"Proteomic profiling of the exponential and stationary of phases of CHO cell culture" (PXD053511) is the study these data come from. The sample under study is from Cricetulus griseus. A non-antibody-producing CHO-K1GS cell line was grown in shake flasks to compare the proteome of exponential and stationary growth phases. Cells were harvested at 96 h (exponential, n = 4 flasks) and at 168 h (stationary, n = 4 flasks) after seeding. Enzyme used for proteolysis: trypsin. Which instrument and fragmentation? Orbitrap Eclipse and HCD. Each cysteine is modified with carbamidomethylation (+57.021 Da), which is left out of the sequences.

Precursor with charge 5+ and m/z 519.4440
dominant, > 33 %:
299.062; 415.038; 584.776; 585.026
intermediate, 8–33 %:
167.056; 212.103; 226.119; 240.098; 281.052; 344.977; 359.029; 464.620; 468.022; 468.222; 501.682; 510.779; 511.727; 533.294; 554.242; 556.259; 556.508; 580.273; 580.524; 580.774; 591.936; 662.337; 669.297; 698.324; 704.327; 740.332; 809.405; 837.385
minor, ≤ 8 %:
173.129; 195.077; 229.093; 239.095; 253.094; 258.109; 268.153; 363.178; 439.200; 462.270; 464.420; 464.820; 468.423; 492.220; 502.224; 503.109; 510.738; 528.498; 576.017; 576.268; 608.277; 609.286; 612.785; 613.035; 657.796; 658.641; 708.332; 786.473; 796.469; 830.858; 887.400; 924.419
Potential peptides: {"EQPQHTVIADHSQSASHMETTMK": "highly likely, 90%"}
Mods: none
Formula: C106H169N33O39S2
Matched intensity: 21%
Bonds covered: 10 of 22
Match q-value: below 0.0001
Precursor neutral mass: 2592.184 Da
Residues whose order the peaks leave open: E1-Q2, P3-Q4, T6-V7, A9-D10, S12-S16, E19-K23
Fragment ions:
y5 609.286
y6 +M 740.332
y7++ +H 439.200
y12++ 669.297
y13+++ +H 492.220
y15++ +AD 830.858
y15+++ 554.242
y16++ +I 887.400
y16+++ 591.936
y18+++ +TV 658.641
y19+++ +H 704.327
y21^5 +PQ 468.022
b2 +EQ 258.109
b2-H2O 240.098
y21^5 isotope 468.222
y21^5 2nd isotope 468.423